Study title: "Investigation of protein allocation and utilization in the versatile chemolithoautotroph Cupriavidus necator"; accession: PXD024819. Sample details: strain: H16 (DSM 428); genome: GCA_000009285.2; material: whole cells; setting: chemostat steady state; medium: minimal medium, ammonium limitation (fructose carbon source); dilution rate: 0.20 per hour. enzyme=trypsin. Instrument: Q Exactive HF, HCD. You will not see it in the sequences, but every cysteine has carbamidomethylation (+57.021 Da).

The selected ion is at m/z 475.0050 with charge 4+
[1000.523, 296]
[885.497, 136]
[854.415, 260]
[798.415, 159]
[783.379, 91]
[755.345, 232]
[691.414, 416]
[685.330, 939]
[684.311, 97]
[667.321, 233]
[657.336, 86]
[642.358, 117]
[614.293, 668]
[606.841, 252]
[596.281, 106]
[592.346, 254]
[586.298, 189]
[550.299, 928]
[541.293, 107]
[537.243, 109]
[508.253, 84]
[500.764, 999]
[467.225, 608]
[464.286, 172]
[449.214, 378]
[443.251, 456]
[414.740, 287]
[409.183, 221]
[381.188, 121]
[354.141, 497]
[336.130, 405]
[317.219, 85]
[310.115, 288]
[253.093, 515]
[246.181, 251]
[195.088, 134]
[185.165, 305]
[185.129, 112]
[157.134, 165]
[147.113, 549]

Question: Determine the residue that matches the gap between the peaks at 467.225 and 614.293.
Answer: Between the peaks lies a gap of 147.068, matching phenylalanine (F), for which the residue mass is 147.068.

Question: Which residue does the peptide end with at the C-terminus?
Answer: Lysine (K).

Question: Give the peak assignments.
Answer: 147.113 [y1 +K], 246.181 [y2 +V], 317.219 [y3 +A], 464.286 [y4 +F], 592.346 [y5 +Q], 691.414 [y6 +V], 414.740 [y7^2+ +H], 885.497 [y8 +G], 443.251 [y8^2+], 1000.523 [y9 +D], 500.764 [y9^2+], 550.299 [y10^2+ +V], 606.841 [y11^2+ +L], 642.358 [y12^2+ +A], 253.093 [b2 +DH], 354.141 [b3 +T], 467.225 [b4 +L], 614.293 [b5 +F], 685.330 [b6 +A], 798.415 [b7 +L], 541.293 [y10-H2O^2+], 336.130 [b3-H2O], 449.214 [b4-H2O], 596.281 [b5-H2O], 667.321 [b6-H2O], 586.298 [a5], 657.336 [a6], 157.134 [AL-CO internal], 185.129 [AL internal], 195.088 [GH internal], 310.115 [DGH internal], 409.183 [VDGH internal]

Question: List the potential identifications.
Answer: DHTLFALVDGHVQFAVK, 99%